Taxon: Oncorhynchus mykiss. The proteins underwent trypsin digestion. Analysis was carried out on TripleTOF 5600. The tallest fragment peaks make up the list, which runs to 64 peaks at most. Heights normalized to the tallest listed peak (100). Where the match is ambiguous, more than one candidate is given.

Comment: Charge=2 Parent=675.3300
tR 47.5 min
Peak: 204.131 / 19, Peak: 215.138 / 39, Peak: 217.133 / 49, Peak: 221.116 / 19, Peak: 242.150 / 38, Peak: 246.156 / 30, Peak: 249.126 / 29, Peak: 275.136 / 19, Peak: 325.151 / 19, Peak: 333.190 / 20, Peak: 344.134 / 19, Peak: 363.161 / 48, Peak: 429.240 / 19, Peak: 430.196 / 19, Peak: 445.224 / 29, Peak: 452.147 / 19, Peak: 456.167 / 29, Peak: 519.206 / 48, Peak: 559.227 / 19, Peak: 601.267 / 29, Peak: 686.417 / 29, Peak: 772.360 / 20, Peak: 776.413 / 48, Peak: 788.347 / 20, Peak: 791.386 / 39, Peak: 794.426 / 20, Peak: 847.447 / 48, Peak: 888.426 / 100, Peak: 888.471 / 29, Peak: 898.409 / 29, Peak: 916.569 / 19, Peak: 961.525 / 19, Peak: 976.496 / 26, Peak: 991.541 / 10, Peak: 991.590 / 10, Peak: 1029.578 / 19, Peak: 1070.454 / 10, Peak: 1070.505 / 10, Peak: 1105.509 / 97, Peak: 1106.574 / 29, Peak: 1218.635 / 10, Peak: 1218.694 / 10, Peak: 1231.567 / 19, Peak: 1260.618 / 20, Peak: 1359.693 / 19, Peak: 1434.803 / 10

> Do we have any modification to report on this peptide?
Yes, namely carbamidomethylation on C7.

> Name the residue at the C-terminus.
Arginine (R)

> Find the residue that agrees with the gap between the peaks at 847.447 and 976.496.
The separation is 129.049, consistent with glutamate (E) at residue mass 129.043.

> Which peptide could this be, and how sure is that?
MIEEAGC[Carbamidomethyl]IIGTR
Posterior probability: 0.99

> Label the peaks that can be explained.
217.133,a2
333.190,y3
429.240,y4-17
776.413,y7
847.447,y8
976.496,y9
1218.635,y11